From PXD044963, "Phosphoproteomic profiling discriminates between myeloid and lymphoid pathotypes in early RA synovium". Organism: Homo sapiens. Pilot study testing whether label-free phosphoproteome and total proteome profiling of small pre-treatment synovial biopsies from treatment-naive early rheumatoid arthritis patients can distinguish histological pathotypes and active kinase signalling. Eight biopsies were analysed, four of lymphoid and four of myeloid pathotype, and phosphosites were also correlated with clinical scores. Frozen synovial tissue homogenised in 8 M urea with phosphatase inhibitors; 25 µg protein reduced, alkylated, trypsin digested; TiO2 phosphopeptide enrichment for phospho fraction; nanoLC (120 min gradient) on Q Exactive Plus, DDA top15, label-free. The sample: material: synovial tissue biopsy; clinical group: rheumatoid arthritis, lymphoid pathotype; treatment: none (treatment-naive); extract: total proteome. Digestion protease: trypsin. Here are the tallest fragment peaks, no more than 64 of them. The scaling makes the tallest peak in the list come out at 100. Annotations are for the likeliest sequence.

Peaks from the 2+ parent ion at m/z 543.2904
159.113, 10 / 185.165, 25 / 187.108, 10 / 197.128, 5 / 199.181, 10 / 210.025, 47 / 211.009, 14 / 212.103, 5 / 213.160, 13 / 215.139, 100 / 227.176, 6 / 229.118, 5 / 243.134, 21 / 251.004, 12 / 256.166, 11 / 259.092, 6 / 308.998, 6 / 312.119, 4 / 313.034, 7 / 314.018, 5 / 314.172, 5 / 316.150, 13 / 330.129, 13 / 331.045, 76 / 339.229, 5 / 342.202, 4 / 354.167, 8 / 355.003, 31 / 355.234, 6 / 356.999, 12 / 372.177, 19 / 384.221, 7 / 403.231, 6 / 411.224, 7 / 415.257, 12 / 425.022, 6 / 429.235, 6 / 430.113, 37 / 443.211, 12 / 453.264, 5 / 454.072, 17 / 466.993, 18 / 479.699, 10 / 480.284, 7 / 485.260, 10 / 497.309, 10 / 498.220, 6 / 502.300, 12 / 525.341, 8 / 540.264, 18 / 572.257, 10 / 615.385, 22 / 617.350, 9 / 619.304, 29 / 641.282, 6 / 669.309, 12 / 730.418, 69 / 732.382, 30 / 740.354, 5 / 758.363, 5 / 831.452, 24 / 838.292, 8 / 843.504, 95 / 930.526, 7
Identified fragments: 215.139 (y2), 540.264 (b5-H2O), 316.150 (b3), 669.309 (b6-H2O), 187.108 (b2), 159.113 (a2), 411.224 (b4-H2O), 429.235 (b4), 758.363 (b7), 197.128 (y2-H2O), 740.354 (b7-H2O)
Candidate: SVELEEALPV, probability 99%
Modified residues: none | Molecular formula: C48H80N10O18 | Theoretical neutral mass: 1084.5652 Da | Explained intensity: 18% | Bond coverage: 5 of 9 | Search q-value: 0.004 | From protein: Histone H1.10 (H1-10, Q92522) | Species: Homo sapiens | Specificity: one end was not made by the enzyme | Order taken from the database: S1-V2, E5-A7, P9-V10